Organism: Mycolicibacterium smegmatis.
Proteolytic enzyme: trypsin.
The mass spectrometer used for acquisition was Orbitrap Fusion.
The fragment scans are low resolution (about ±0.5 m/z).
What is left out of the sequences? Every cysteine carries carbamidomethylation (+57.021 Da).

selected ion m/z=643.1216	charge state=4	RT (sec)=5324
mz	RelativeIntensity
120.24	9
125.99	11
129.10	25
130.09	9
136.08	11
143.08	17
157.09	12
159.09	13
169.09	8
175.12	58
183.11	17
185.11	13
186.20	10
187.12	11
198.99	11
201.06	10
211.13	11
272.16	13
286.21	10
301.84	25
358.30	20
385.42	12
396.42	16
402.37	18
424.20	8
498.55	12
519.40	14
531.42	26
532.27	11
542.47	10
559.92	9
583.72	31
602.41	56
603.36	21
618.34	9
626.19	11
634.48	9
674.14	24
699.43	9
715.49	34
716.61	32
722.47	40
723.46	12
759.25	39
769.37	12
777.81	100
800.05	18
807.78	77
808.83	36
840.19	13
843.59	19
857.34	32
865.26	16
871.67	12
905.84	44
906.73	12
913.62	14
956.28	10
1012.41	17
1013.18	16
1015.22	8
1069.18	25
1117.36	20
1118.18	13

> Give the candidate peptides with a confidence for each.
1. AAPPPLNVMAALREPGIGVIAEVKR (prob. 99%)

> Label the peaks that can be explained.
143.08: b2, 175.12: y1, 286.21: y2-17, 301.84: y5(2+), 358.30: y6(2+), 402.37: y3, 519.40: a6, 531.42: y4, 532.27: y4 iso1, 602.41: y5, 603.36: y5 iso1, 634.48: y12(2+), 715.49: y6, 777.81: y22(3+), 840.19: y16(2+), 871.67: y8, 905.84: y17(2+), 1012.41: y19(2+), 1117.36: y21(2+)

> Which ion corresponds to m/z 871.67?
Peak at m/z 871.67, assigned y8: the last 8 residues (GVIAEVKR), charge 1+.

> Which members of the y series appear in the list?
y1, y3, y4, y5, y6, y8, y12, y16, y17, y19, y21 and y22.

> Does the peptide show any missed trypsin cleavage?
2: after R13 and K24.